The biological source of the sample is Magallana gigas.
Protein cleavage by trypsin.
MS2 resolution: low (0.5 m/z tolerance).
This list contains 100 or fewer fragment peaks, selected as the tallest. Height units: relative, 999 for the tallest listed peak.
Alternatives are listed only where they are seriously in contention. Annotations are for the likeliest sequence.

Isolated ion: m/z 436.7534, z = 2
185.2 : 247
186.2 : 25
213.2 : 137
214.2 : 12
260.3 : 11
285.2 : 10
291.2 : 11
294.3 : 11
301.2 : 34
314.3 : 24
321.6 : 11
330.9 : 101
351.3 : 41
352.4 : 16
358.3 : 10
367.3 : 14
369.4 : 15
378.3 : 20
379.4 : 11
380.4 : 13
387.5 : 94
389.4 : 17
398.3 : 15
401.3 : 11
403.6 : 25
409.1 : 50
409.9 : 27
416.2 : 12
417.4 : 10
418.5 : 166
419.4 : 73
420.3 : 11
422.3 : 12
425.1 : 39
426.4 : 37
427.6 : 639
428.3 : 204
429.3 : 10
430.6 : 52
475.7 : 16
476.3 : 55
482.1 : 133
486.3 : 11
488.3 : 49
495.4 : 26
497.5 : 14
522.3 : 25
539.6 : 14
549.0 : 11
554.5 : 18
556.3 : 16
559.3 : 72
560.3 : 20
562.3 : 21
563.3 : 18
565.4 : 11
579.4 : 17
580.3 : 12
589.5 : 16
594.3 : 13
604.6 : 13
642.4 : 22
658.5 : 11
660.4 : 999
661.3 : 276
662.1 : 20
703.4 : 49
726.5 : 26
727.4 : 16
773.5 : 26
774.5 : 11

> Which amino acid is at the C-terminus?
Lysine (K).

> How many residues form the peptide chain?
Peptide length = 8 residues.

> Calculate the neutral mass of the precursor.
It comes to 871.492 Da, via (m/z − 1.00728) × 2.

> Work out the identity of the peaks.
351.3 is y3 | 488.3 is y4 | 559.3 is y5 | 660.4 is y6 | 330.9 is y6^2+ | 773.5 is y7 | 387.5 is y7^2+ | 213.2 is b2 | 314.3 is b3 | 522.3 is b5 | 726.5 is b7 | 642.4 is y6-18 | 185.2 is a2 | 427.6 is precursor-18^2+ | 560.3 is y5 isotope | 661.3 is y6 isotope | 727.4 is b7 isotope | 774.5 is y7 isotope

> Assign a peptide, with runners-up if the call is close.
VITAHGFK, 99%

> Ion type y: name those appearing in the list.
y3, y4, y5, y6 and y7.

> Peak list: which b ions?
b2, b3, b5 and b7.